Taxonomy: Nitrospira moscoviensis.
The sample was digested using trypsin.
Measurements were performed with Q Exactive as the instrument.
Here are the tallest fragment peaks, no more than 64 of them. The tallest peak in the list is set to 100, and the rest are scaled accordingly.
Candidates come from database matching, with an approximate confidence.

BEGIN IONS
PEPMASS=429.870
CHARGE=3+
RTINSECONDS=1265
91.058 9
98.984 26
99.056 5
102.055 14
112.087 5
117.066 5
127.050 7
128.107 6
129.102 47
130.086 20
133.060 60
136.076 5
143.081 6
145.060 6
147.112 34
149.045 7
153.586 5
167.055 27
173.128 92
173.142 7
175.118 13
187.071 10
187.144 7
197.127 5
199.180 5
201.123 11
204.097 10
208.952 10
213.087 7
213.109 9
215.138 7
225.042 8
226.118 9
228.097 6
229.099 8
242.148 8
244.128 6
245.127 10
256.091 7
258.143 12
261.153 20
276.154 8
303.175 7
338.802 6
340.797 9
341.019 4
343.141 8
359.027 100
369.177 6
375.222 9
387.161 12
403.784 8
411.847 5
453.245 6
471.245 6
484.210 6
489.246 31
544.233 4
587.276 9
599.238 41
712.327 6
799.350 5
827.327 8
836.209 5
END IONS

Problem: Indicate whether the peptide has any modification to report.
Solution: No reportable modification.

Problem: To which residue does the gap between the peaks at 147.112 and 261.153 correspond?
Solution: The gap is 114.041, which matches asparagine (N), residue mass 114.043.

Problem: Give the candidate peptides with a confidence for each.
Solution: SIDRDPDPMNK
Assignment confidence: confident, 99%

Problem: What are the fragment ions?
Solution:
imm R-NH3: 112.09
y1-H2O: 129.10
y1-NH3: 130.09
y1: 147.11
a2: 173.13
b2: 201.12
y2-NH3: 244.13
y4^2: 245.13
y2: 261.15
int PMN: 343.14
int DRD: 387.16
int DRDP: 484.21
y4: 489.25
b5: 587.28
b7: 799.35

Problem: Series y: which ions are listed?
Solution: y1, y2 and y4.

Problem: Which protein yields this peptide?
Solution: Outer membrane lipoprotein BamD-like domain-containing protein (NITMOv2_0710, A0A0K2G847), residues 106 to 116.

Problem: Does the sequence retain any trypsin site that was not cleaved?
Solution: Cleavage did not occur after R4; the total is 1.